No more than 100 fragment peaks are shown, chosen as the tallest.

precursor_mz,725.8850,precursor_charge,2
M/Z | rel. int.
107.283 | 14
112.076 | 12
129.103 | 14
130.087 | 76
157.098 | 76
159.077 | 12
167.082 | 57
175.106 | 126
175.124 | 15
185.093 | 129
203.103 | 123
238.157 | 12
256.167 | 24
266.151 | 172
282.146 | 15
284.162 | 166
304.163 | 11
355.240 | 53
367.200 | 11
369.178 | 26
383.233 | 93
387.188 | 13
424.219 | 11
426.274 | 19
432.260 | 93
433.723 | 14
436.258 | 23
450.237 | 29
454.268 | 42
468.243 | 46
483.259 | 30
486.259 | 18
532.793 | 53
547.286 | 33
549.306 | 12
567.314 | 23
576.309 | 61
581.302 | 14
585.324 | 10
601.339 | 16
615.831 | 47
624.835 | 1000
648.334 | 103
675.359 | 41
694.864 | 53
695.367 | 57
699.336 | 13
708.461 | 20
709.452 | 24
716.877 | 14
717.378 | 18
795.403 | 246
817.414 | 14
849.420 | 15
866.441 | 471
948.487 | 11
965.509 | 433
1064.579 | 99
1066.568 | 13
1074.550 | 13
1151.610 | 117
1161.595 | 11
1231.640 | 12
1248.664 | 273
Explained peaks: 304.163: y2 +ER; 432.260: y3 +K; 547.286: y4 +D; 648.334: y5 +T; 795.403: y6 +F; 866.441: y7 +A; 433.723: y7++; 965.509: y8 +V; 483.259: y8++; 1064.579: y9 +V; 532.793: y9++; 1151.610: y10 +S; 576.309: y10++; 1248.664: y11 +P; 624.835: y11++; 675.359: y12++ +T; 203.103: b2 +TT; 387.188: b4 +PS; 486.259: b5 +V; 585.324: b6 +V; 849.420: y7-NH3; 948.487: y8-NH3; 1231.640: y11-NH3; 615.831: y11-H2O++; 185.093: b2-H2O; 282.146: b3-H2O; 369.178: b4-H2O; 468.243: b5-H2O; 567.314: b6-H2O; 175.106: a2; 716.877: p-H2O++; 266.151: internal PSV-H2O; 284.162: internal PSV; 383.233: internal PSVV; 454.268: internal PSVVA; 601.339: internal PSVVAF; 717.378: p-H2O++ iso1
Top candidate: TTPSVVAFTDKER
Confidence in the match: confident
Modifications: none; Monoisotopic mass: 1449.7464 Da; Precursor error: +6.3 ppm; Protein match: Chaperone protein DnaK (dnaK, Q72DW8); Residues: 35-47

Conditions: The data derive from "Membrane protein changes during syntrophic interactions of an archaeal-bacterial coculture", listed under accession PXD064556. Species in the dataset: Nitratidesulfovibrio vulgaris str. Hildenborough and Methanococcus maripaludis S2. Stationary-phase cells pelleted, washed, sonicated in Tris; 100 µg protein reduced, alkylated and trypsin-digested by protein aggregation capture; peptides analysed by EASY nanoLC1000 with Orbitrap Exploris 480 MS/MS, label-free. Sample details: material: whole cells; medium: CCMA medium, anaerobic, 37 °C; time: stationary phase. Protease used: trypsin. Instrument: Orbitrap Exploris 480, HCD.